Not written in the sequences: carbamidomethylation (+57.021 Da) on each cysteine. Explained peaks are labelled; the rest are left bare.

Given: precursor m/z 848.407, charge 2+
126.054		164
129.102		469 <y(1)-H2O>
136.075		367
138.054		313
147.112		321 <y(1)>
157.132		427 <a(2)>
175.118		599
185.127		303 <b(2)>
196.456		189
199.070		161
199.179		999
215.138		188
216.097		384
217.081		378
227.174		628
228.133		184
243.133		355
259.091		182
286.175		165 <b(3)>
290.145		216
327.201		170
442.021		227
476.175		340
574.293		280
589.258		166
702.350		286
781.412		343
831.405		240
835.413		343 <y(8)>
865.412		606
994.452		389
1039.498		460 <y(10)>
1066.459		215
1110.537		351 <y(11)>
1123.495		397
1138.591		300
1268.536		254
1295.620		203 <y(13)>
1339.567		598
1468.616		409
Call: AITDGQAGFGSDTQLSK
Confidence in the match: fairly high, 90%
Modifications: none
Calculated mass: 1694.8111 Da
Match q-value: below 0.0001
Protein: YTH domain-containing family protein (YTHDF3, A0A671TTC8)
Location: 163-179
Precursor neutral mass: 1694.799 Da
Order taken from the database: A1-I2, G5-Q6, G8-F9, G10-S16
Another precursor seems to contribute: ILESEEEYQNAVDR, 2+, precursor 847.90. Ions: y(1) 175.12, b(2) 227.17, y(2) 290.15, y(5) 574.29, y(6) 702.35, y(7) 865.41, y(8) 994.45, y(9) 1123.50, y(11) 1339.57, y(12) 1468.62

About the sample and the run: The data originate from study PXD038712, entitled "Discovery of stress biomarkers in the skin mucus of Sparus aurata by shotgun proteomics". Sample organism: Sparus aurata. Proteins were cut into peptides with trypsin. Mass spectrometer used: Q Exactive.